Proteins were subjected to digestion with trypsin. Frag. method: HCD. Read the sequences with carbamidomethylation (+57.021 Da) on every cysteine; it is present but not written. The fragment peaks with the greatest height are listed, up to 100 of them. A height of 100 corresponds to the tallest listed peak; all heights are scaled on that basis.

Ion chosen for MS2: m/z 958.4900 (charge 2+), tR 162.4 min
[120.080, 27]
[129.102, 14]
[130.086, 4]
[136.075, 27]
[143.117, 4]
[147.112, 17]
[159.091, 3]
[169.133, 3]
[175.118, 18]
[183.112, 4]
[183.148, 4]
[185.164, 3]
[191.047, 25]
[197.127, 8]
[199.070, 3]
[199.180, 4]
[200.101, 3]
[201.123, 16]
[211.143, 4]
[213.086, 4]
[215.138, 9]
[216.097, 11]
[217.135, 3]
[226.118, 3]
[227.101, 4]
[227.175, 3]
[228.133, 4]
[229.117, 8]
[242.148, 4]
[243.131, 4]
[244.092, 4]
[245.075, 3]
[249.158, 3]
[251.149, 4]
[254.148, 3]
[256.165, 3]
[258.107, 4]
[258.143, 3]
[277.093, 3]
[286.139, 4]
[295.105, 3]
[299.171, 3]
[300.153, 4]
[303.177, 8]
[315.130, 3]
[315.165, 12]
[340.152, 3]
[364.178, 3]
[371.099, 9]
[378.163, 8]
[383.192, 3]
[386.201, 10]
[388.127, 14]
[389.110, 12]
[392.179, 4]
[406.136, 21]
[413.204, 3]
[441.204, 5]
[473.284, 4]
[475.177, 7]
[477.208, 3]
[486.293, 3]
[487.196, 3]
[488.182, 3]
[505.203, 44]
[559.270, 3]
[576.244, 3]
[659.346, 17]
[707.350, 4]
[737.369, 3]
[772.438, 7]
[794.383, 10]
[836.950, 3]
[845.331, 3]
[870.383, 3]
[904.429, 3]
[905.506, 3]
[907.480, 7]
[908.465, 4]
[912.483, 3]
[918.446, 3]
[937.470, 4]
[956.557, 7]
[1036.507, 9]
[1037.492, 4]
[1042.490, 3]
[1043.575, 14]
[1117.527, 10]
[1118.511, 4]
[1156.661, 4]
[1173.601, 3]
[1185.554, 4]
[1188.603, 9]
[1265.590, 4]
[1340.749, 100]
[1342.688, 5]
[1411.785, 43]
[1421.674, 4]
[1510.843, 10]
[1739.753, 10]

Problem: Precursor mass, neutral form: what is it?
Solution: 1914.965 Da, found by subtracting 1.00728 from the m/z and multiplying the difference by 2.

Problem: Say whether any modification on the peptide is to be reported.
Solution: Yes, the peptide has carbamylation on the N-terminus and oxidation on M1.

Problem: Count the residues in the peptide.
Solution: 19 residues in total.

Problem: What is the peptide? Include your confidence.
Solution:
1) (carb)-M(ox)SQVAPSLSALIGEAVGAR [99%]

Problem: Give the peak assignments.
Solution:
| m/z | ion |
|---|---|
| 175.118 | y1 |
| 183.112 | int SL-H2O |
| 191.047 | b1 |
| 199.180 | int LI-CO |
| 201.123 | int SL |
| 216.097 | int SQ |
| 227.175 | int LI |
| 228.133 | int QV |
| 258.107 | int GEA |
| 299.171 | int QVA |
| 300.153 | int IGE |
| 303.177 | y3 |
| 315.165 | int SQV |
| 386.201 | int SQVA |
| 388.127 | b3-H2O |
| 389.110 | b3-NH3 |
| 406.136 | b3 |
| 473.284 | y5 |
| 477.208 | a4 |
| 487.196 | b4-H2O |
| 488.182 | b4-NH3 |
| 505.203 | b4 |
| 576.244 | b5 |
| 659.346 | y7 |
| 772.438 | y8 |
| 956.557 | y10 |
| 1043.575 | y11 |
| 1156.661 | y12 |
| 1340.749 | y14 |
| 1411.785 | y15 |
| 1510.843 | y16 |

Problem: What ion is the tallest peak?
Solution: m/z 1340.749, ion y14, the last 14 residues (PSLSALIGEAVGAR), charge 1+.

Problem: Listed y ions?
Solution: y1, y3, y5, y7, y8, y10, y11, y12, y14, y15 and y16.

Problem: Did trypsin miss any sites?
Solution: Count: 0.

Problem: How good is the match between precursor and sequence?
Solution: The deviation from the calculated m/z of 958.4989 is -9.3 ppm.